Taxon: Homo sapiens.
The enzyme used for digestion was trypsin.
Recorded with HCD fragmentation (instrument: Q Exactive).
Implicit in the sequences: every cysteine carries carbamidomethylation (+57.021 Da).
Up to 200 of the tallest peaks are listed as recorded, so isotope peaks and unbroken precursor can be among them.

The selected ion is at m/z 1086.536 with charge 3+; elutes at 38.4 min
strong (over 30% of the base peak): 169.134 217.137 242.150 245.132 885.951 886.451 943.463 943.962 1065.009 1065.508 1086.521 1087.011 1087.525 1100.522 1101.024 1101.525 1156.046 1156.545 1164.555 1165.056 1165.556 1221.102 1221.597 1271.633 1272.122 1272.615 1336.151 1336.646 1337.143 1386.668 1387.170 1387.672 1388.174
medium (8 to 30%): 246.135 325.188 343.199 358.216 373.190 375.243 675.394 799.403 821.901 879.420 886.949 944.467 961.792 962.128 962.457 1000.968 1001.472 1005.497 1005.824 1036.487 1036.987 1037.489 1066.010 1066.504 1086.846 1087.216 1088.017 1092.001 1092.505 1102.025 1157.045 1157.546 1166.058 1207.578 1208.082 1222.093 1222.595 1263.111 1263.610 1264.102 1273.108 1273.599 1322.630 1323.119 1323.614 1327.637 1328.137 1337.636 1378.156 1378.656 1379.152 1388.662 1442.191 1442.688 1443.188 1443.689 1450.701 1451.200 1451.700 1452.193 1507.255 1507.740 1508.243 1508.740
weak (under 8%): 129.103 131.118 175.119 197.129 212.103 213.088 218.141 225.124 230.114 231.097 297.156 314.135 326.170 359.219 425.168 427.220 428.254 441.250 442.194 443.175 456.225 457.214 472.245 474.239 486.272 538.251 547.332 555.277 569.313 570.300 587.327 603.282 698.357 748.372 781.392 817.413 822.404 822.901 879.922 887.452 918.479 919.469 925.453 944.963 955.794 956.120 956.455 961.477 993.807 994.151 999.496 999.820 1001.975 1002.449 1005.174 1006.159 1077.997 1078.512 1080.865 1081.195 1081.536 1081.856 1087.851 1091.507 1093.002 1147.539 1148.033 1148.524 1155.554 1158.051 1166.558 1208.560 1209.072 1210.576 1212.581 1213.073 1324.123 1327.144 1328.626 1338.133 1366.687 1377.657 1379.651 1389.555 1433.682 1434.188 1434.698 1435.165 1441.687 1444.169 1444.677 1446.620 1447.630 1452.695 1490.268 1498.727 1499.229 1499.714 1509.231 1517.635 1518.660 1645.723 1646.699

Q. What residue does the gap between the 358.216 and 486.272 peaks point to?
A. The observed gap, 128.056, agrees with the residue mass of glutamine (Q), 128.059.

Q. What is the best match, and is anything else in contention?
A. LMLQTETIQAGADDFKERYENEQPFRK [confident]

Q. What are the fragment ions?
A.
mz,ion
547.332,y4
675.394,y5
918.479,y7
1210.576,y9
1366.687,y10
748.372,y11++
885.951,y13++
943.463,y14++
1000.968,y15++
1036.487,y16++
1065.009,y17++
1100.522,y18++
1164.555,y19++
1221.102,y20++
1271.633,y21++
1336.151,y22++
1386.668,y23++
1450.701,y24++
1507.255,y25++
245.132,b2
358.216,b3
486.272,b4
587.327,b5
817.413,b7
129.103,y1-H2O
1091.507,y18-H2O++
1092.001,y18-NH3++
1155.554,y19-H2O++
1156.046,y19-NH3++
1212.581,y20-NH3++
1263.111,y21-NH3++
1327.144,y22-H2O++
1327.637,y22-NH3++
1377.657,y23-H2O++
1378.156,y23-NH3++
1441.687,y24-H2O++
1442.191,y24-NH3++
1498.727,y25-NH3++
569.313,b5-H2O
570.300,b5-NH3
698.357,b6-H2O
799.403,b7-H2O
217.137,a2
1080.865,precursor-NH3+++
212.103,internal QT-H2O
213.088,internal TE-H2O
230.114,internal QT
231.097,internal TE
242.150,internal LQ
325.188,internal LQT-H2O
343.199,internal LQT
373.190,internal MLQ
474.239,internal MLQT
218.141,a2 13C
246.135,b2 13C
359.219,b3 13C
886.451,y13++ 13C
886.949,y13++ 13C2
887.452,y13++ 13C3
943.962,y14++ 13C
944.467,y14++ 13C2
944.963,y14++ 13C3
1001.472,y15++ 13C
1001.975,y15++ 13C2
1036.987,y16++ 13C
1037.489,y16++ 13C2
1065.508,y17++ 13C
1066.010,y17++ 13C2
1066.504,y17++ 13C3
1081.195,precursor-NH3+++ 13C
1081.536,precursor-NH3+++ 13C2
1092.505,y18-NH3++ 13C
1093.002,y18-NH3++ 13C2
1101.024,y18++ 13C
1101.525,y18++ 13C2
1102.025,y18++ 13C3
1156.545,y19-NH3++ 13C
1157.045,y19-NH3++ 13C2
1157.546,y19-NH3++ 13C3
1165.056,y19++ 13C
1165.556,y19++ 13C2
1166.058,y19++ 13C3
1213.073,y20-NH3++ 13C
1221.597,y20++ 13C
1222.093,y20++ 13C2
1222.595,y20++ 13C3
1263.610,y21-NH3++ 13C
1264.102,y21-NH3++ 13C2
1328.137,y22-NH3++ 13C
1336.646,y22++ 13C
1337.143,y22++ 13C2
1337.636,y22++ 13C3
1378.656,y23-NH3++ 13C
1379.152,y23-NH3++ 13C2
1379.651,y23-NH3++ 13C3
1387.170,y23++ 13C
1387.672,y23++ 13C2
1388.174,y23++ 13C3
1442.688,y24-NH3++ 13C
1443.188,y24-NH3++ 13C2
1443.689,y24-NH3++ 13C3
1451.200,y24++ 13C
1451.700,y24++ 13C2
1452.193,y24++ 13C3
1499.229,y25-NH3++ 13C

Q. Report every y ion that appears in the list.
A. y4, y5, y7, y9, y10, y11, y13, y14, y15, y16, y17, y18, y19, y20, y21, y22, y23, y24 and y25.

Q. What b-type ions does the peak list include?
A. b2, b3, b4, b5 and b7.

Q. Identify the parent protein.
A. Phakinin (BFSP2, Q13515), residues 174 to 200.